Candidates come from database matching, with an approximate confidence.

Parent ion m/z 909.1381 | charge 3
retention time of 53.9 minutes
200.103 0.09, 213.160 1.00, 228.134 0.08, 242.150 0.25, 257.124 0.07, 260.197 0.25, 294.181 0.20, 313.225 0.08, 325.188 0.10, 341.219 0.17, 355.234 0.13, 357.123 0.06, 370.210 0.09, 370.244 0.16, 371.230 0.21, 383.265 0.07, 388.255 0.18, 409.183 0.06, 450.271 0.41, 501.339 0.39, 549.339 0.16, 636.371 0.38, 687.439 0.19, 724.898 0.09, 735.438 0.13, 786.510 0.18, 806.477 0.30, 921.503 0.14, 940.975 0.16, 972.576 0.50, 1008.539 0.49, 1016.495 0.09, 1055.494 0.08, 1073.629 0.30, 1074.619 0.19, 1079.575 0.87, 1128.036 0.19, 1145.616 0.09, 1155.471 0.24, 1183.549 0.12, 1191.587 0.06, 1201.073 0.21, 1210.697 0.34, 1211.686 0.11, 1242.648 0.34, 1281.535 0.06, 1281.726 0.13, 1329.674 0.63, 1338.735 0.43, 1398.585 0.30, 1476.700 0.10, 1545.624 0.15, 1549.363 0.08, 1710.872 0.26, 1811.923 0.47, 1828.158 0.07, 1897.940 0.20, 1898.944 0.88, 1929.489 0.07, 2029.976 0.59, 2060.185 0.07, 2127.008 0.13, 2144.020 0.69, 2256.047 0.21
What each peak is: 200.10 is internal AQ, 213.16 is b2, 242.15 is internal LQ, 257.12 is internal GAQ, 260.20 is y2, 341.22 is internal VLQ, 355.23 is internal LQL, 370.21 is internal LGAQ, 370.24 is y3-H2O, 371.23 is y3-NH3, 383.27 is b4, 388.26 is y3, 501.34 is y4, 687.44 is y6, 724.90 is y14-H2O++, 786.51 is y7, 940.98 is y18-H2O++, 972.58 is y9, 1073.63 is y10, 1128.04 is y21-NH3++, 1191.59 is y23-H2O++, 1210.70 is y11, 1281.73 is y12, 1338.74 is y13, 1710.87 is y16, 1811.92 is y17, 1898.94 is y18, 2029.98 is y19, 2127.01 is y20-NH3, 2144.02 is y20
Assignment: VLLGAQNMSTDEQGAHTGEVSVLQLK
Chance of being right: 99%
Alternative assignments: none close
Monoisotopic mass: 2724.3752 Da
Matched intensity: 56%
Cleavages seen: 17 of 25
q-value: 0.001
Residues whose order the peaks leave open: V1-L2, L3-G4, A5-Q6, D11-Q13, G18-E19, S21-V22, L25-K26

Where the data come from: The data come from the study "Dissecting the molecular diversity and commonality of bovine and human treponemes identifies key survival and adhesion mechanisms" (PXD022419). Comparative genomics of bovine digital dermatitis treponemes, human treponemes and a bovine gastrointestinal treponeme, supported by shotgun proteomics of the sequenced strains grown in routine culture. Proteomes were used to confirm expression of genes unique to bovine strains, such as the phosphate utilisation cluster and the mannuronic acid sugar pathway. Sample details: organism: Treponema phagedenis; material: cell pellet. Proteolytic enzyme: trypsin. The experiment used Q Exactive as its mass spectrometer.